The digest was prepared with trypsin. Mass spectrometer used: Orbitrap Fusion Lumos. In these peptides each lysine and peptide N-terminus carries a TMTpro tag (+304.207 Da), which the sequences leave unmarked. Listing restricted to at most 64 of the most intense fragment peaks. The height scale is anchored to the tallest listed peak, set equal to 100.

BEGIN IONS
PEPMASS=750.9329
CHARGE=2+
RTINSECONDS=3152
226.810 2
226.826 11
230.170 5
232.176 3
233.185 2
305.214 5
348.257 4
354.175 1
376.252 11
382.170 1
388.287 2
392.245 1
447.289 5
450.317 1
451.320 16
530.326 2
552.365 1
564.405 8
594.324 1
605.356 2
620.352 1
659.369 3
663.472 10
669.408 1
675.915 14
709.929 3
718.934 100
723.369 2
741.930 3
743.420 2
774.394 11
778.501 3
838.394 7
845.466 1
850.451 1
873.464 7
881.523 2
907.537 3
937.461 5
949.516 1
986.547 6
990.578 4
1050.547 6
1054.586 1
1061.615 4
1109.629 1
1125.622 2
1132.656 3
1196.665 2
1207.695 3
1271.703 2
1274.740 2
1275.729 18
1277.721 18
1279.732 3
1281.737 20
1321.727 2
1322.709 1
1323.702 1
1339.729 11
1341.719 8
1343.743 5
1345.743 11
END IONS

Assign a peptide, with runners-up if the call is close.
AAM(ox)EDVLK (high)

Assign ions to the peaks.
305.21,intact tag
348.26,a(1)
376.25,b(1)
447.29,b(2)
451.32,y(1)
530.33,b(3)-CH4SO
564.41,y(2)
594.32,b(3)
659.37,b(4)-CH4SO
663.47,y(3)
718.93,prec-CH4SO²⁺
723.37,b(4)
741.93,prec-H2O²⁺
774.39,b(5)-CH4SO
778.50,y(4)
838.39,b(5)
873.46,b(6)-CH4SO
907.54,y(5)
937.46,b(6)
986.55,b(7)-CH4SO
990.58,y(6)-CH4SO
1050.55,b(7)
1054.59,y(6)
1061.62,y(7)-CH4SO
1125.62,y(7)

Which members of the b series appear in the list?
b1, b2, b3, b4, b5, b6 and b7.

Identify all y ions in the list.
y1, y2, y3, y4, y5, y6 and y7.